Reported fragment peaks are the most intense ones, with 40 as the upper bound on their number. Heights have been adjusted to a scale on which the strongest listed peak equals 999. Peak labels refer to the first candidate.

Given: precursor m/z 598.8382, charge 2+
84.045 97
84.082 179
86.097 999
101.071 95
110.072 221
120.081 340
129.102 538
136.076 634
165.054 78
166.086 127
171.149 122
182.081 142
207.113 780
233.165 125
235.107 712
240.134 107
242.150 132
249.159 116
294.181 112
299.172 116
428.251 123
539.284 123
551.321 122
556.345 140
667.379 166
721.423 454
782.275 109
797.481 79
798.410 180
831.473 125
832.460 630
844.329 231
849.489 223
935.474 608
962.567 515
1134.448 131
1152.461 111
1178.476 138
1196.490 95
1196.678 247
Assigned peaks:
m/z 166.086: y1+ +F
m/z 294.181: y2+ +K
m/z 551.321: y4+ +KE
m/z 721.423: y6+ +GL
m/z 849.489: y7+ +Q
m/z 962.567: y8+ +I
m/z 235.107: b2+ +AY
m/z 831.473: y7-H2O+
m/z 832.460: y7-NH3+
m/z 207.113: a2+
m/z 242.150: internal-IQ
m/z 299.172: internal-IQG
m/z 428.251: internal-GLKE
m/z 84.045: immonium E-H2O
m/z 84.082: immonium K-NH3
m/z 86.097: immonium L/I
m/z 101.071: immonium Q
m/z 120.081: immonium F
m/z 136.076: immonium Y
Leading candidate: AYIQGLKEKF
Match confidence: very high
Precursor mass error: +1.5 ppm | Intensity explained: 63% | Backbone bonds with an ion: 6 of 9 | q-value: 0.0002

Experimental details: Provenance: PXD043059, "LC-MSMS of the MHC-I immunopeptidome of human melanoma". The sample derives from Homo sapiens. The sample: extract: MHC class I immunoprecipitated peptides. Data were acquired on peptides that had not been treated with a protease. Mass spectrometer used: orbitrap.